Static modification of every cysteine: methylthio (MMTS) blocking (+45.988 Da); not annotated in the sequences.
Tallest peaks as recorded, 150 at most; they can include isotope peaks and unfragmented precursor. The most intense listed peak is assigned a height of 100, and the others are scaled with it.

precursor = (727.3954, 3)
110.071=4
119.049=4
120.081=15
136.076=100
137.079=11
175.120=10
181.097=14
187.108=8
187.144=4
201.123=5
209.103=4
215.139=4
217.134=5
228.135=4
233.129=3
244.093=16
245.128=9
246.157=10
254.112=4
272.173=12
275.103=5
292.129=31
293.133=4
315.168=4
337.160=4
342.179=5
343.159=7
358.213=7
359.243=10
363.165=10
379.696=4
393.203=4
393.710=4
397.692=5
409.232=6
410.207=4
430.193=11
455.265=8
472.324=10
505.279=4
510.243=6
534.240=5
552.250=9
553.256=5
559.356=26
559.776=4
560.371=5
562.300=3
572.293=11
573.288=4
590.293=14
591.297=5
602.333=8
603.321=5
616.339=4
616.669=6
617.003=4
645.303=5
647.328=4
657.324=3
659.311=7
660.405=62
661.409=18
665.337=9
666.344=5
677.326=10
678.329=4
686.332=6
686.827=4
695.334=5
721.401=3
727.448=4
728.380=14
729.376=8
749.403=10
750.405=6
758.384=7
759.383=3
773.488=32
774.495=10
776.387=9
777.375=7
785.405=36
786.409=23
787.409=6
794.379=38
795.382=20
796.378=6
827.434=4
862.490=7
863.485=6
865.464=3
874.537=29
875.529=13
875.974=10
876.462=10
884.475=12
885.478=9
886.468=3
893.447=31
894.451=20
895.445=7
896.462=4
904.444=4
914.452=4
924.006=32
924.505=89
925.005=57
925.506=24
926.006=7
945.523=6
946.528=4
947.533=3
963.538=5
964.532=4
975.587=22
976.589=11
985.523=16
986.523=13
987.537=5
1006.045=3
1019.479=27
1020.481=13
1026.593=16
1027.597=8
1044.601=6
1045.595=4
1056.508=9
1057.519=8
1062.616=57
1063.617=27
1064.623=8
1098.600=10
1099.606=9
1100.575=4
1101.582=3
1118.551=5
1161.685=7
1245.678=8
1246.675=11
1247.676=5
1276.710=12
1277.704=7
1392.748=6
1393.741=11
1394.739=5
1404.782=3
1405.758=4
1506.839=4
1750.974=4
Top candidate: YQAGGLSVQDVSTTLTSLLAR
Chance of being right: 99%
Modified residues: none; Formula: C94H158N26O33; Precursor error: +7.3 ppm; Matched intensity: 43%; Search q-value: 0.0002; Protein match: Epiplakin 1 (Eppk1, A0A8I6AHY5); Organism: Rattus norvegicus; Order not shown by the fragments: Y1-Q2, G4-L6
Interpreted peaks: 136.076 immonium Y, 137.079 immonium Y isotope, 175.120 y1, 187.108 internal SV, 187.144 internal TL-CO, 201.123 internal LS, 215.139 internal TL, 228.135 internal VQ, 244.093 internal QD, 246.157 y2, 275.103 b2-NH3, 292.129 b2, 293.133 b2 isotope, 315.168 internal SVQ, 343.159 internal VQD, 359.243 y3, 363.165 b3, 430.193 internal SVQD, 472.324 y4, 559.356 y5, 562.300 a6, 590.293 b6, 591.297 b6 isotope, 659.311 b7-H2O, 660.405 y6, 661.409 y6 isotope, 677.326 b7, 678.329 b7 isotope, 758.384 b8-H2O, 759.383 b8-H2O isotope, 773.488 y7, 774.495 y7 isotope, 776.387 b8, 874.537 y8, 876.462 a9, 904.444 b9, 975.587 y9, 976.589 y9 isotope, 1019.479 b10, 1020.481 b10 isotope, 1044.601 y10-H2O, 1045.595 y10-H2O isotope, 1062.616 y10, 1063.617 y10 isotope, 1064.623 y10 2nd isotope, 1118.551 b11, 1161.685 y11, 1276.710 y12, 1277.704 y12 isotope, 1404.782 y13

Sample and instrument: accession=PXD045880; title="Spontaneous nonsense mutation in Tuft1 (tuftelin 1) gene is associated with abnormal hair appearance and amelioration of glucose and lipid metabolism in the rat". The specimen is from Rattus norvegicus. The sample: strain: BXH6 recombinant inbred; material: liver; genotype: wild type. Digested with trypsin. Instrument: Orbitrap Exploris 480, HCD.